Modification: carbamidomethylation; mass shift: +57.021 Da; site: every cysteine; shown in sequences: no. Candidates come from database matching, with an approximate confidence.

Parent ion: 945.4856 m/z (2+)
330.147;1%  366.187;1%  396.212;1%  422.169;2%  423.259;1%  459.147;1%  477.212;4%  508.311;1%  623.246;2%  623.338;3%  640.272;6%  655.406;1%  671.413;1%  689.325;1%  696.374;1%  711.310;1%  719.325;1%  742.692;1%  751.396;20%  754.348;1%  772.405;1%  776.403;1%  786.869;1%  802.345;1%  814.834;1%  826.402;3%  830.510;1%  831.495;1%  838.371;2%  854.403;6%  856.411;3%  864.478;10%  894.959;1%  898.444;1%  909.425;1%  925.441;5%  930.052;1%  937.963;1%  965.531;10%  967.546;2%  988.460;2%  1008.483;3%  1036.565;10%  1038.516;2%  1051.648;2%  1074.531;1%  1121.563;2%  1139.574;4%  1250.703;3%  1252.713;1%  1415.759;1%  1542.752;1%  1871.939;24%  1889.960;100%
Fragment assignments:
m/z 477.21: b4
m/z 508.31: y4
m/z 623.25: b5-NH3
m/z 623.34: y5
m/z 640.27: b5
m/z 751.40: y7
m/z 826.40: a6
m/z 854.40: b6
m/z 864.48: y8
m/z 925.44: b7
m/z 965.53: y9
m/z 1008.48: b8-H2O
m/z 1036.57: y10
m/z 1121.56: b9-H2O
m/z 1139.57: b9
m/z 1250.70: y11
m/z 1889.96: precursor
Best match: FSNQYK[+86.0368]ATIGADFLTK - 0.90
Chemical formula: C87H132N20O27; Theoretical neutral mass: 1888.9571 Da; Mass error: -0.2 ppm; Share of listed intensity explained: 73%; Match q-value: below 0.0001; Source protein: Ras-related protein Rab-7a (Rab7a, P51150); Protein positions: 33-48; Taxon: Mus musculus; Residues whose order the peaks leave open: F1-Q4, G10-A11, F13-K16

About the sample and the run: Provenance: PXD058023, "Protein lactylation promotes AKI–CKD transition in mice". The biological material was derived from Mus musculus. Sample details: material: kidney. The protease here was trypsin. The instrument was timsTOF Pro. Charge deconvolution was applied to those fragments whose charge was readable.